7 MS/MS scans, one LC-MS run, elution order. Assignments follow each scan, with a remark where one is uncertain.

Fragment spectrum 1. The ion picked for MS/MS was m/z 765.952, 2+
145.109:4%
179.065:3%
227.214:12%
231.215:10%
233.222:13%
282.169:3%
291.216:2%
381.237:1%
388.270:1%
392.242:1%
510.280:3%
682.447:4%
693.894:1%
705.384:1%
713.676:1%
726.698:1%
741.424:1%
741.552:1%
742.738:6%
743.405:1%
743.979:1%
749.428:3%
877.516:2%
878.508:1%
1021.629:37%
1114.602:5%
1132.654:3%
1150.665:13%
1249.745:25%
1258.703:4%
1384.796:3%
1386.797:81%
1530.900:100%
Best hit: (itraq4)-HVEPLEK(itraq4)PK(itraq4) with a sodium ion in place of a proton (+21.982 Da) (unlocalised)
Assignment confidence: probable
Runners-up: none close
Measured neutral mass: 1529.889 Da
Interpreted peaks: 145.109 is tag ion, 282.169 is b1, 291.216 is y1, 381.237 is b2, 388.270 is y2, 510.280 is b3, 1021.629 is y6, 1132.654 is y7-H2O, 1150.665 is y7, 1249.745 is y8, 1530.900 is p

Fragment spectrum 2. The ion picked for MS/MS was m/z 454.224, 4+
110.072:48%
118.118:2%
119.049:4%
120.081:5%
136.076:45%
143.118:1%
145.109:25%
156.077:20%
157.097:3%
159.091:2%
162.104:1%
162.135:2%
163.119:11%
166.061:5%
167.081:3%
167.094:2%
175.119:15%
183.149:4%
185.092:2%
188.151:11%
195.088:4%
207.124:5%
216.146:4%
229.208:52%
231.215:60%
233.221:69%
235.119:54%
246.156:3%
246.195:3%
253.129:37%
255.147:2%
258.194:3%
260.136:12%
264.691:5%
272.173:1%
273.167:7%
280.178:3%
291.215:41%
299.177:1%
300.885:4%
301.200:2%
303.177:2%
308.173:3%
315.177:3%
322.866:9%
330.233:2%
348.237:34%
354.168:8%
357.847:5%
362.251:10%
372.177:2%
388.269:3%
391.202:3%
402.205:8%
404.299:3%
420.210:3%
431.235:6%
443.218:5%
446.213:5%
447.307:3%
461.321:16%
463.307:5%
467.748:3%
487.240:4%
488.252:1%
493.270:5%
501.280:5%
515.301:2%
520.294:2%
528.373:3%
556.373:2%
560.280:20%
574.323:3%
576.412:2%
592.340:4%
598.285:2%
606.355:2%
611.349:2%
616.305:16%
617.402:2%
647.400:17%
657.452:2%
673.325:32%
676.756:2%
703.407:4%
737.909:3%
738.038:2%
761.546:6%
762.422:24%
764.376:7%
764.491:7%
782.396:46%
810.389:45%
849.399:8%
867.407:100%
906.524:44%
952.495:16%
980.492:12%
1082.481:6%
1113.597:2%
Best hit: (itraq4)-QEVDGHGLPSYPHPH
Assignment confidence: secure
Runners-up: none close
PTMs: an iTRAQ 4-plex tag on the N-terminus | Formula: C78[13C]3H116N23[15N]O24 | Calculated monoisotopic mass: 1812.8665 Da | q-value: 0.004 | Measured neutral mass: 1812.867 Da
Interpreted peaks: 110.072 is Imm-H, 136.076 is Imm-Y, 145.109 is tag ion, 156.077 is y1, 235.119 is y2-H2O, 253.129 is y2, 273.167 is b1, 308.173 is internal HGL, 372.177 is y3-H2O, 402.205 is b2, 487.240 is y4, 501.280 is b3, 616.305 is b4, 673.325 is b5, 782.396 is a6, 810.389 is b6, 849.399 is b7-H2O, 867.407 is b7, 952.495 is a8, 980.492 is b8

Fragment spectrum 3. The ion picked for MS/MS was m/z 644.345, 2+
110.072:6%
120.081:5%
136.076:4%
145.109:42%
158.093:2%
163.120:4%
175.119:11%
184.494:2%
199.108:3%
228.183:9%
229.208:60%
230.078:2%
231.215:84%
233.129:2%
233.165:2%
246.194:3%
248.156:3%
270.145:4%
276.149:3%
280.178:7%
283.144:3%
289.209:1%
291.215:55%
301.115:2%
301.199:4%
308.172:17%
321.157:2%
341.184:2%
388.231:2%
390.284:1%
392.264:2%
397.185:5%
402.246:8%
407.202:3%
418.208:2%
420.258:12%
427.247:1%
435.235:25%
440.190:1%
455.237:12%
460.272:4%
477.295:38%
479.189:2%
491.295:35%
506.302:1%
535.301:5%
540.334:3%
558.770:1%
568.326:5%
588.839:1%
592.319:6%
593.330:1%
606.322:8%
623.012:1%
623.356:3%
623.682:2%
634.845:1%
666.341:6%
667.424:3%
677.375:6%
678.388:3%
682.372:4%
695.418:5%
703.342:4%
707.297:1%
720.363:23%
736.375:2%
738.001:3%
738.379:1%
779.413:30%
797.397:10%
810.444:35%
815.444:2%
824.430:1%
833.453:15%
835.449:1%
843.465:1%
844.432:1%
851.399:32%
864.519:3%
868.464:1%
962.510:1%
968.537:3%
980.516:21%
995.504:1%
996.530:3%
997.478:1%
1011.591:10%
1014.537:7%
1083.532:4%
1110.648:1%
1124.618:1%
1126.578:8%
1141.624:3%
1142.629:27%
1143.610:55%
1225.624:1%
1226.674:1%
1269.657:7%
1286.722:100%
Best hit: (itraq4)-YFINDAEK(itraq4)
Assignment confidence: secure
Runners-up: none close
PTMs: an iTRAQ 4-plex tag on the N-terminus and an iTRAQ 4-plex tag on K8 | Formula: C54[13C]6H90N12[15N]2O17 | Calculated monoisotopic mass: 1286.6750 Da | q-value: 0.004 | Measured neutral mass: 1286.675 Da
Interpreted peaks: 120.081 is Imm-F, 136.076 is Imm-Y, 145.109 is tag ion, 280.178 is a1, 291.215 is y1, 301.115 is internal NDA, 308.172 is b1, 402.246 is y2-H2O, 420.258 is y2, 427.247 is a2, 455.237 is b2, 491.295 is y3, 540.334 is a3, 568.326 is b3, 606.322 is y4, 682.372 is b4, 703.342 is y5-NH3, 720.363 is y5, 797.397 is b5, 815.444 is y6-H2O, 833.453 is y6, 851.399 is b6-NH3, 962.510 is y7-H2O, 980.516 is y7, 997.478 is b7

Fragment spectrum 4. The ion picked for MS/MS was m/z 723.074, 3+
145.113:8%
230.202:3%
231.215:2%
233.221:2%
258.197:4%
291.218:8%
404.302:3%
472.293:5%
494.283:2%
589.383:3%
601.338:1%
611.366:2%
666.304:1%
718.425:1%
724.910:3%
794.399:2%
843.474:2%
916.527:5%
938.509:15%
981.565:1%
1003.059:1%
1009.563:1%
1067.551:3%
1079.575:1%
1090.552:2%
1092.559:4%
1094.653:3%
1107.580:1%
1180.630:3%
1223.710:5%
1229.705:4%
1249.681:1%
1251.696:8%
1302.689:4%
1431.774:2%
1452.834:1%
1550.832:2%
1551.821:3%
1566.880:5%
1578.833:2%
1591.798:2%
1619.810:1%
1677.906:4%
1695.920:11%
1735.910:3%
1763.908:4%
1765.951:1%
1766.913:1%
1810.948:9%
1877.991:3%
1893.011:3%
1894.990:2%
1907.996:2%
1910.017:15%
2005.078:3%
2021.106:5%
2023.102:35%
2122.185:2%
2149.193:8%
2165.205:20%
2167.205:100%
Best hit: (itraq4)-LVDENK(itraq4)LEPTEGQIK(itraq4), carrying a sodium ion in place of a proton (+21.982 Da) at an undetermined site
Assignment confidence: probable
Runners-up: none close
Measured neutral mass: 2166.200 Da
Interpreted peaks: 230.202 is a1, 258.197 is b1, 291.218 is y1, 404.302 is y2, 472.293 is b3, 589.383 is y4, 601.338 is b4, 718.425 is y5, 916.527 is y7, 1067.551 is y8, 1180.630 is y9, 1251.696 is b8, 1431.774 is b10-H2O, 1452.834 is y10, 1550.832 is a11, 1566.880 is y11, 1578.833 is b11, 1677.906 is y12-H2O, 1695.920 is y12, 1735.910 is a13, 1763.908 is b13, 1810.948 is y13, 1893.011 is y14-NH3, 1910.017 is y14, 2167.205 is p

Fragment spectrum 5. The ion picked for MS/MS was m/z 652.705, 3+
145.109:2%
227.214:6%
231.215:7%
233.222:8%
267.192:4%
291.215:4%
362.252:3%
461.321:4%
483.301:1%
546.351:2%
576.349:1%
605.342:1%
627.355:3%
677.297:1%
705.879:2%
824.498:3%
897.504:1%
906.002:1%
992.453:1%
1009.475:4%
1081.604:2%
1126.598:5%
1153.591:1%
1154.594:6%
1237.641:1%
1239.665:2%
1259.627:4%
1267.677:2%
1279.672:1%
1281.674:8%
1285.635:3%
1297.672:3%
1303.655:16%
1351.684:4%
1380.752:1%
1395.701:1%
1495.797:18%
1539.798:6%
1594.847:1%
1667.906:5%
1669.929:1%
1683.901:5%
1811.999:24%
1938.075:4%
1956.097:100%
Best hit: (itraq4)-K(itraq4)EISEQELLDVAK(itraq4) with a sodium ion in place of a proton (+21.982 Da) (unlocalised)
Assignment confidence: probable
Runners-up: none close
Measured neutral mass: 1955.093 Da
Interpreted peaks: 145.109 is tag ion, 291.215 is y1, 362.252 is y2, 461.321 is y3, 546.351 is b2, 576.349 is y4, 705.879 is y11^2+, 1081.604 is y8, 1126.598 is a7, 1154.594 is b7, 1267.677 is b8, 1279.672 is y10-H2O, 1297.672 is y10, 1380.752 is b9, 1495.797 is b10, 1539.798 is y12, 1594.847 is b11, 1956.097 is p

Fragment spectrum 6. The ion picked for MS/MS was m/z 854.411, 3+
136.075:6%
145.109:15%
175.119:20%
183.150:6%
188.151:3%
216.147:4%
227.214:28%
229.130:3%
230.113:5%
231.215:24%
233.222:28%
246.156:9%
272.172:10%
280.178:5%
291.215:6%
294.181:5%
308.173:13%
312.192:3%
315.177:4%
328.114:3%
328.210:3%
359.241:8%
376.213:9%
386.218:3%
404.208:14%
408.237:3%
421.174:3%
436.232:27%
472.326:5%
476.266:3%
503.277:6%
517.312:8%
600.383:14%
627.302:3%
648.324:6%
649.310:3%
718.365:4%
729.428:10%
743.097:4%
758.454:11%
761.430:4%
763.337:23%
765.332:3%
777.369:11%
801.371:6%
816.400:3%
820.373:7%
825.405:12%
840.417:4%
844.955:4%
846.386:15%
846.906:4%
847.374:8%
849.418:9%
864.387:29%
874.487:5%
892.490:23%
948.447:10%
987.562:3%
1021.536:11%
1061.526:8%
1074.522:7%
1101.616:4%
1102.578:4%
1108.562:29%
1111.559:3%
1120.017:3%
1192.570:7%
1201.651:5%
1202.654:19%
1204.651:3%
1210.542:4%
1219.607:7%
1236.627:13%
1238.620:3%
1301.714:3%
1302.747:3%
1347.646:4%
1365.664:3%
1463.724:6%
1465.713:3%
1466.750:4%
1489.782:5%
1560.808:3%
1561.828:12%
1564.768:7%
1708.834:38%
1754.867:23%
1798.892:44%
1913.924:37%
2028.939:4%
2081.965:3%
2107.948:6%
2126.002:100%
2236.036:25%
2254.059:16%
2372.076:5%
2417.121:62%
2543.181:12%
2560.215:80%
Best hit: no reliable match
Measured neutral mass: 2560.211 Da

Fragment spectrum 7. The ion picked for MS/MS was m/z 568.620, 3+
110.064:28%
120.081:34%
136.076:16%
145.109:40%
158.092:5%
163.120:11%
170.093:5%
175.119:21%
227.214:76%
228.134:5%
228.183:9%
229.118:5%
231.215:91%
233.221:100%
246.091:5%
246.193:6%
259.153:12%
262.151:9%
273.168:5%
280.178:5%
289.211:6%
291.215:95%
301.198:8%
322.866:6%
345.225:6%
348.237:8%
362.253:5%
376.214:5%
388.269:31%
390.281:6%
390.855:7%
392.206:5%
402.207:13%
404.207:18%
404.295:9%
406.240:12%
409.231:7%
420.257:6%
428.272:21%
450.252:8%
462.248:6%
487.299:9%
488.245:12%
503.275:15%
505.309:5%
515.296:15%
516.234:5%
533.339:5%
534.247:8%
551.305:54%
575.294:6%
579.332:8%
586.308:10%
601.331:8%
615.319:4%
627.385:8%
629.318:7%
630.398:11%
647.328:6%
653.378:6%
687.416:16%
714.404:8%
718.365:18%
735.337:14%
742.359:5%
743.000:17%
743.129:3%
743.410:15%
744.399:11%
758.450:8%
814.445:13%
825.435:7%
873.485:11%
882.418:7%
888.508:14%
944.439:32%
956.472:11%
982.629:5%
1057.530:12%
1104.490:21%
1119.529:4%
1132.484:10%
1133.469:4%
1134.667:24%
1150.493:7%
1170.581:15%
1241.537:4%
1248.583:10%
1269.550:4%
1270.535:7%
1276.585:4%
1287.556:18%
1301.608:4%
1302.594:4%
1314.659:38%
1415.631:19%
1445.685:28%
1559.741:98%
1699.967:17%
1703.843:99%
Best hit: (itraq4)-NMGSLIAMYEHK(itraq4) with a sodium ion in place of a proton (+21.982 Da); the site is not settled
Assignment confidence: probable
Runners-up: none close
Measured neutral mass: 1702.838 Da
Interpreted peaks: 136.076 is Imm-Y, 145.109 is tag ion, 259.153 is b1, 291.215 is y1, 428.272 is y2, 516.234 is b4-H2O, 534.247 is b4, 629.318 is y9^2+, 647.328 is b5, 742.359 is y4, 944.439 is y6, 1057.530 is y7, 1248.583 is a10, 1276.585 is b10, 1314.659 is y10, 1445.685 is y11, 1703.843 is p

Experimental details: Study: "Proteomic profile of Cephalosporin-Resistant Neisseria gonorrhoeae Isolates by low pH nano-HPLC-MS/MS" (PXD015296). Organism: Neisseria gonorrhoeae. Cells grown 20 h on GC agar, lysed in urea/SDS with sonication, reduced, alkylated, acetone-precipitated, trypsin-digested, iTRAQ 4plex labelled and pooled; high-pH RP fractionation into 12 fractions; nano-LC C18 on Q Exactive. Experimental condition: material: cells; medium: GC agar; time: 20 h growth; extract: whole-cell lysate, tryptic peptides; itraq channels: reference strain ATCC 49226 (114) and three cephalosporin-resistant clinical isolates (115, 116, 117). Proteins were proteolysed with trypsin. Instrument for these spectra: Q Exactive.